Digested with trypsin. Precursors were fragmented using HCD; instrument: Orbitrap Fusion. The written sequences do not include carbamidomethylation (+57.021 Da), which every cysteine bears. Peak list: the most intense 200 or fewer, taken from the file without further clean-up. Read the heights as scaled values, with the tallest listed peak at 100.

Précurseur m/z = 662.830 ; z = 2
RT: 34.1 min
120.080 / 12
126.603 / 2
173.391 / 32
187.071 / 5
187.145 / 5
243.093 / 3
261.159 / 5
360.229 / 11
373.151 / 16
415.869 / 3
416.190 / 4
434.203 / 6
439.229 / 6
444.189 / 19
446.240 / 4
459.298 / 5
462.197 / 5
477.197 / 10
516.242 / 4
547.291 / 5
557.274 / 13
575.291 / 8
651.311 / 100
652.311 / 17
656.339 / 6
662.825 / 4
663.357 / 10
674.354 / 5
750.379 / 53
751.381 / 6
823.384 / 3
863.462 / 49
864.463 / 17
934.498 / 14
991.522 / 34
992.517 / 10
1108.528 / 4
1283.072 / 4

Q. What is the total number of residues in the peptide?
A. Length: 12 residues.

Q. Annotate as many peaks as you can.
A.
| m/z | ion |
|---|---|
| 439.229 | y3 |
| 651.311 | y5 |
| 750.379 | y6 |
| 863.462 | y7 |
| 934.498 | y8 |
| 991.522 | y9 |
| 187.071 | b2 |
| 462.197 | b5 |
| 674.354 | b7 |
| 373.151 | b4-18 |
| 444.189 | b5-18 |
| 557.274 | b6-18 |
| 656.339 | b7-18 |
| 434.203 | a5 |
| 477.197 | int PDTY |
| 120.080 | imm F |
| 652.311 | y5 iso1 |
| 751.381 | y6 iso1 |
| 864.463 | y7 iso1 |
| 992.517 | y9 iso1 |

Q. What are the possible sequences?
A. EGFGALVPDTYR, probability 0.99

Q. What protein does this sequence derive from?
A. L-lysine--8-amino-7-oxononanoate transaminase (bioK2, A0A0D8FS89), residues 156 to 167.

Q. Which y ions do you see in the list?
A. y3, y5, y6, y7, y8 and y9.

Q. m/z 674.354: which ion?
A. Peak at m/z 674.354, assigned b7: the first 7 residues (EGFGALV), charge 1+.